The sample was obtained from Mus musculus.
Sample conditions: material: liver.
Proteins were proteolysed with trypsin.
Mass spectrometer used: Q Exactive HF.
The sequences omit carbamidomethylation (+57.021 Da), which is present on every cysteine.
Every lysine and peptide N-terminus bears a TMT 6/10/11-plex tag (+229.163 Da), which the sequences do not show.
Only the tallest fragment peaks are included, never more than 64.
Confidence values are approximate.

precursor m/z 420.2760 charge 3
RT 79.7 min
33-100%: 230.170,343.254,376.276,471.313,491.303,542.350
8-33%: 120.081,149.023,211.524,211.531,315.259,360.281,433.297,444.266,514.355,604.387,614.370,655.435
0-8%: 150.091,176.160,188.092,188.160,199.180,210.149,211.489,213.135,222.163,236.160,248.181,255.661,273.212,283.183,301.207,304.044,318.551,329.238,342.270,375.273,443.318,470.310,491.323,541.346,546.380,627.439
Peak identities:
mz,ion
376.276,y1+
491.303,y2+
604.387,y3+
343.254,b1+
471.313,b2+
542.350,b3+
655.435,b4+
315.259,a1+
443.318,a2+
514.355,a3+
627.439,a4+
230.170,tag ion
Peptide candidates: {"IQALLDK": "almost certain, 99%"}
Formula: C52[13C]8H105N11[15N]2O15
Calculated monoisotopic mass: 1257.8062 Da